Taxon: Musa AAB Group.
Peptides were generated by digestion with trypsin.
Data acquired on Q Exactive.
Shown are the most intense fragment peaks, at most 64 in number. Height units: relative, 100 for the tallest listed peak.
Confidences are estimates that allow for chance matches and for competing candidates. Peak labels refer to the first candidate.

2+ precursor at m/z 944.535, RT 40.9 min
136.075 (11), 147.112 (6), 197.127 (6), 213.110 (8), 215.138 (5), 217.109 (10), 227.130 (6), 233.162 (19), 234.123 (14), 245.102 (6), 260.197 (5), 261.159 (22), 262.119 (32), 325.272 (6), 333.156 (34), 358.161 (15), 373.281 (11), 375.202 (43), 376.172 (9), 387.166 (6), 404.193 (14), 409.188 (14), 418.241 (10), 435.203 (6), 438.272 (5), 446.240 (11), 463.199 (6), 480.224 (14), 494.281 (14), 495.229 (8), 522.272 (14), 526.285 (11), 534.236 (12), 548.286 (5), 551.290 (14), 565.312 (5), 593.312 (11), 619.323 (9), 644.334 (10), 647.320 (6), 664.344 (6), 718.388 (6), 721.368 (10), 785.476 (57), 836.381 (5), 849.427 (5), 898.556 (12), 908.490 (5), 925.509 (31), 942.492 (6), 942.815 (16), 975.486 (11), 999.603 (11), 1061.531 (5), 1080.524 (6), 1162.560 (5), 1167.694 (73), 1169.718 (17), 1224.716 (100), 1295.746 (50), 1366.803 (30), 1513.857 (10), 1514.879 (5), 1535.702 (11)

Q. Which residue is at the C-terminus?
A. Lysine (K).

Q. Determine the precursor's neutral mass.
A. 1887.055 Da; that is (m/z − 1.00728) times 2.

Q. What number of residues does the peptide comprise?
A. It has 18 residues.

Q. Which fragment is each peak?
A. 147.112 y1+; 197.127 int. TL-H2O; 215.138 int. TL; 233.162 a2+; 234.123 int. FN-CO; 260.197 y2+; 261.159 b2+; 262.119 int. FN; 333.156 int. NFA; 373.281 y3+; 375.202 b3+; 404.193 int. NFAA; 409.188 int. FNF; 480.224 int. FNFA; 522.272 b4+; 526.285 int. PESVI; 565.312 a5+; 593.312 b5+; 647.320 b6-NH3+; 664.344 b6+; 721.368 b7+; 785.476 y7+; 898.556 y8+; 999.603 y9+; 1167.694 y11+; 1224.716 y12+; 1295.746 y13+; 1366.803 y14+; 1513.857 y15+

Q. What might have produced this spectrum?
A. IFNFAAGPATLPESVILK (high, 99%)

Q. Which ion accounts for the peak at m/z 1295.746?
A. The ion at m/z 1295.746 is y13+, corresponding to the last 13 residues (AGPATLPESVILK), charge 1+.